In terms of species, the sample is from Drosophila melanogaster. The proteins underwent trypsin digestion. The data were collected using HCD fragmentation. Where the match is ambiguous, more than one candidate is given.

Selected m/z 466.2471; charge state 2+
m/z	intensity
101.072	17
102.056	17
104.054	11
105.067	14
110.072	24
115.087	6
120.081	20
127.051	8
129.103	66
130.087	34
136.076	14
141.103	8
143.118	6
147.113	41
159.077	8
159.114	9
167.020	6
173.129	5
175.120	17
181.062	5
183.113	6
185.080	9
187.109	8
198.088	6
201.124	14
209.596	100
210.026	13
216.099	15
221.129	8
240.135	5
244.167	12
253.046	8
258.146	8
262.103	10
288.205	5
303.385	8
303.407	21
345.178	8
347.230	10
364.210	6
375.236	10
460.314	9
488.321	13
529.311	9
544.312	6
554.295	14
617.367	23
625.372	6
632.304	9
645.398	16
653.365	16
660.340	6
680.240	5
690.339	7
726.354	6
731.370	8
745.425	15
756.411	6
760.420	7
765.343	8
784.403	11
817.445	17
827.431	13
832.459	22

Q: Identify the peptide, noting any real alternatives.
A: NGDGQLSLK 99%

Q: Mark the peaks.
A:
- 147.113: y1
- 347.230: y3
- 460.314: y4
- 645.398: y6
- 760.420: y7
- 817.445: y8
- 129.103: y1-18
- 130.087: y1-17
- 101.072: immonium Q

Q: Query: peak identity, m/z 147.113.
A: m/z 147.113 is due to y1, that is, the last residue (K), charge 1+.

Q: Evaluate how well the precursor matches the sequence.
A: Calculation gives m/z 466.2458, hence an error of +2.8 ppm.